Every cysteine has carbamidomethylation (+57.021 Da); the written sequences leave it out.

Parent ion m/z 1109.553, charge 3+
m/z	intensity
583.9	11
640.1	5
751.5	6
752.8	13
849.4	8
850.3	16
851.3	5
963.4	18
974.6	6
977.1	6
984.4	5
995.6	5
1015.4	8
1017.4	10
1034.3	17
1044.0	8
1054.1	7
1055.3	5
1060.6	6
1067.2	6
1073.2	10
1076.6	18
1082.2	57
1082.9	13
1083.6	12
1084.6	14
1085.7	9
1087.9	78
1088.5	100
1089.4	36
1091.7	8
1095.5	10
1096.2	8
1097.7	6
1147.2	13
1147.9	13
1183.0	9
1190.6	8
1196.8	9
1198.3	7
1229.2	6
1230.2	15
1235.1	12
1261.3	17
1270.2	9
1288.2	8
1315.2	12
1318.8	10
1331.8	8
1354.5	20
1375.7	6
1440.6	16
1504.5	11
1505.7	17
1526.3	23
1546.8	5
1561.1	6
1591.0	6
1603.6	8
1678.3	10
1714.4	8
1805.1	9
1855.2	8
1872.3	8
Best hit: EM(ox)ETLADKAINECTTVEEVIALVEEM(ox)KAK
Probability correct: 90%
PTMs: oxidation on M2 and oxidation on M26; Formula: C139H236N34O53S3; Calculated mass: 3325.5979 Da; Explained intensity: 23%; Cleavages seen: 10 of 28; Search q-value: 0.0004; Protein's organism: Trichococcus patagoniensis; Precursor neutral mass: 3325.637 Da
Ions assigned:
m/z 850.3: y7
m/z 963.4: y8
m/z 1034.3: y9
m/z 1375.7: y12
m/z 752.8: y13^2+
m/z 1603.6: y14
m/z 1196.8: y21^2+
m/z 1261.3: y22^2+
m/z 1318.8: y23^2+
m/z 1354.5: y24^2+
m/z 1147.2: b20^2+
m/z 1183.0: b21^2+
m/z 1230.2: b22-H2O^2+
m/z 1017.4: y9-NH3 or y27^3+
m/z 1504.5: y13 or b13-NH3
m/z 851.3: y7 M+1

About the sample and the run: Sample: Trichococcus patagoniensis. The proteins were cleaved with trypsin. Note that the data were acquired on LTQ Orbitrap with CID fragmentation. Fragments were measured at unit resolution, so match them within 0.5 m/z.